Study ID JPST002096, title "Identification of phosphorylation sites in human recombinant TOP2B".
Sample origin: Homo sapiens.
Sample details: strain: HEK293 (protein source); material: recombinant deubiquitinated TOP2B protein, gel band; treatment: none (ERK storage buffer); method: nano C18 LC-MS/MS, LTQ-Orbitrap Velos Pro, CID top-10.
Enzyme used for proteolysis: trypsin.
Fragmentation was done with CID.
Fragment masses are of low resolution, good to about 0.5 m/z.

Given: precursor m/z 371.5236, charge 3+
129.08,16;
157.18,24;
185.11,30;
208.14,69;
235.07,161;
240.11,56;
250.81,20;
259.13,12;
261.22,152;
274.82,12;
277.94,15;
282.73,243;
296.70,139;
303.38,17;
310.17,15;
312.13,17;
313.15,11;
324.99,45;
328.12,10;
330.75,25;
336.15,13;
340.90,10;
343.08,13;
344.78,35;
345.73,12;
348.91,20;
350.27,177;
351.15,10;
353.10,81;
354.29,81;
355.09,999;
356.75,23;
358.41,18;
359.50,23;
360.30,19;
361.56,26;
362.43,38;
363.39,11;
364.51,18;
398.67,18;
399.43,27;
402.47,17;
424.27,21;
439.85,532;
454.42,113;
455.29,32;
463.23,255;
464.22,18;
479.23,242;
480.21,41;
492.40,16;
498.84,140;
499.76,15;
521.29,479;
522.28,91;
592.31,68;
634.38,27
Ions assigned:
424.27: y3
521.29: y4
261.22: y4++
634.38: y5
439.85: y7++
235.07: b2
479.23: b4
240.11: b4++
592.31: b5
296.70: b5++
480.21: b4 isotope
522.28: y4 isotope
Interpretation: PHPM[+15.9949]LPNYK
Confidence: confident
Close rivals: none found
Modifications: oxidation on M4
Formula: C51H77N13O13S
Calculated mass: 1111.5485 Da
Mass error: +0.5 ppm
Intensity explained: 41%
Cleavages seen: 4 of 8
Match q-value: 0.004
Protein: DNA topoisomerase 2-beta (TOP2B, Q02880)
Organism: Homo sapiens
Observed mass: 1111.549 Da
Termini: one end was not made by the enzyme
Stretches of unproven order: P1-H2, P3-M4, N7-K9